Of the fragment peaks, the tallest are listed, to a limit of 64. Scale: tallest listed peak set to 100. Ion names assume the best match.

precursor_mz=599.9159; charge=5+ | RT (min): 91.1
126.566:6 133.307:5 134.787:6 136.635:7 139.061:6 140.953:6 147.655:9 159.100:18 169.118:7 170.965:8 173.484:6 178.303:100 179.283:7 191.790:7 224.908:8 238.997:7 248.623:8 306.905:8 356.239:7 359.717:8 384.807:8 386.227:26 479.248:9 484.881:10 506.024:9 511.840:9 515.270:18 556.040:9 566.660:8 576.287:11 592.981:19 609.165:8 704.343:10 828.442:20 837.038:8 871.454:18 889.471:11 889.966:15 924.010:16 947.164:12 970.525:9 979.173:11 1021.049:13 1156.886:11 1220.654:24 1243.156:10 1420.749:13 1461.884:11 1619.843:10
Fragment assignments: 159.100 -> z1, 386.227 -> z3, 479.248 -> z8++, 515.270 -> z4, 576.287 -> z10++, 592.981 -> z15+++, 704.343 -> z12++, 828.442 -> z7, 1220.654 -> c10
Assignment: TIVQLENEIYQIKQQHGEANKENIR
Certainty: 0.90
Mods: none; Formula: C129H211N39O43; Calculated monoisotopic mass: 2994.5523 Da; Precursor mass error: -3.1 ppm; Explained intensity: 25%; Cleavages seen: 8 of 24; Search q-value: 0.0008; Order taken from the database: T1-Y10, Q11-K13, H16-G17, A19-K21, N23-I24

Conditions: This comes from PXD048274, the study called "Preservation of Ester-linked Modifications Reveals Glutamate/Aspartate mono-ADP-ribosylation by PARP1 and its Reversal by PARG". The material is from Homo sapiens. Recorded for this sample: strain: U2OS; material: cells; genotype: HPF1 knockout; treatment: hydrogen peroxide; dose: 2 mM; time: 10 min; extract: nuclear soluble fraction, mono-ADP-ribose peptide enrichment. Protease: trypsin. Tandem mass spectra were obtained on Orbitrap Fusion Lumos by means of ETD fragmentation.